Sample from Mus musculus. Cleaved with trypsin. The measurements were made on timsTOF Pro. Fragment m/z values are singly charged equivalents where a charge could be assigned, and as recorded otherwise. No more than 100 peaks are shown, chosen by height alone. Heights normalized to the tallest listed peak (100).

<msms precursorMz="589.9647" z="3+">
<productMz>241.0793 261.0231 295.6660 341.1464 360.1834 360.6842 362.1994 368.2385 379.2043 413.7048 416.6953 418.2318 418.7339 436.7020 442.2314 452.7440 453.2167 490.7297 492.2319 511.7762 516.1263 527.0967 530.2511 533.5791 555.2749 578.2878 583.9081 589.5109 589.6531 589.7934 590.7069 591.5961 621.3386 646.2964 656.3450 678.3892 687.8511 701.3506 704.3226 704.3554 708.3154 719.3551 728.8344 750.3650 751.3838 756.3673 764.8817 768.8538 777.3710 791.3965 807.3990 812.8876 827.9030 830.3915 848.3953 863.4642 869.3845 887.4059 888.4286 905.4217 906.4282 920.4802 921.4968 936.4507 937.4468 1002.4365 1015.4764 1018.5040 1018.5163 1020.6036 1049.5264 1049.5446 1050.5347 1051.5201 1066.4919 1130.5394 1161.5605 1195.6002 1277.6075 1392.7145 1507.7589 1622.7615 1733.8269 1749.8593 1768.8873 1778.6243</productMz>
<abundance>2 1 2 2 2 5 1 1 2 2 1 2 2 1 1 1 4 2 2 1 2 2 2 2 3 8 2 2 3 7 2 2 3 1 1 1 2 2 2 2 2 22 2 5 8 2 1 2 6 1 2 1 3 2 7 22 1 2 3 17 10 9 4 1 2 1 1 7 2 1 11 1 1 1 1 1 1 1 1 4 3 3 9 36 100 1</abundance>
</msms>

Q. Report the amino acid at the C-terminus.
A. Residue: lysine (K).

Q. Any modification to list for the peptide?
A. Yes. On the peptide: hydroxyisobutyrylation on K11.

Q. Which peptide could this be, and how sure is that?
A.
1. LQHLEELGEEK[+86.0368]DNK	90%

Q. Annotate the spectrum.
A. y4²⁺ (295.6660), y5²⁺ (360.1834), b3 (379.2043), y7²⁺ (453.2167), b5 (621.3386), b11-H2O²⁺ (687.8511), y5-H2O (701.3506), y5 (719.3551), b6 (750.3650), y13²⁺ (827.9030), y6-H2O (830.3915), y6 (848.3953), b7 (863.4642), y7-H2O (887.4059), y7 (905.4217), y7 M+1 (906.4282), b8 (920.4802), y8 (1018.5040), b9 (1049.5264), b9 M+1 (1050.5347), y9-NH3 (1130.5394), b10-NH3 (1161.5605), b11 (1392.7145)

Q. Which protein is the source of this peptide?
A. Golgin subfamily A member 4 (Golga4, Q91VW5), residues 1581 to 1594.